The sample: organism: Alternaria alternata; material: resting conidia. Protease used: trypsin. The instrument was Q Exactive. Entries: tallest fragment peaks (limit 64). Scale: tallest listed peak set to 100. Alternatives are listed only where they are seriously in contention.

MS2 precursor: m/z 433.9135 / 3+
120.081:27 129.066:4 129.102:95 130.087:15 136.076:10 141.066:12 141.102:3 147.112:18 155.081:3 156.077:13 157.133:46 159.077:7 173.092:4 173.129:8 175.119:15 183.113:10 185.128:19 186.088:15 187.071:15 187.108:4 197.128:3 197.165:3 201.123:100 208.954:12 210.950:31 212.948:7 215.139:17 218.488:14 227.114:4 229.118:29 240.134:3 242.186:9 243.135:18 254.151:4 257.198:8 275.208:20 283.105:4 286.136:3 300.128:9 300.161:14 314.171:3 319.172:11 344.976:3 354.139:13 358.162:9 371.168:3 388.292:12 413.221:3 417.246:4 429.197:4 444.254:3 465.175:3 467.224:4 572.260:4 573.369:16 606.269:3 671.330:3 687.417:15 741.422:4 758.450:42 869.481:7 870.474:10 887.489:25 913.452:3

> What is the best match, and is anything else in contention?
LADLEANGQIKK - confident

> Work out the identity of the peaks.
y1-H2O = 129.102, y1-NH3 = 130.087, y1 = 147.112, a2 = 157.133, b2 = 185.128, y2-H2O = 257.198, y2 = 275.208, internal NGQ = 300.128, b3 = 300.161, internal LEA = 314.171, internal DLE = 358.162, internal ANGQ = 371.168, y3 = 388.292, internal ADLE = 429.197, y8^2 = 444.254, y5 = 573.369, y6 = 687.417, y7-NH3 = 741.422, y7 = 758.450, y8-H2O = 869.481, y8-NH3 = 870.474, y8 = 887.489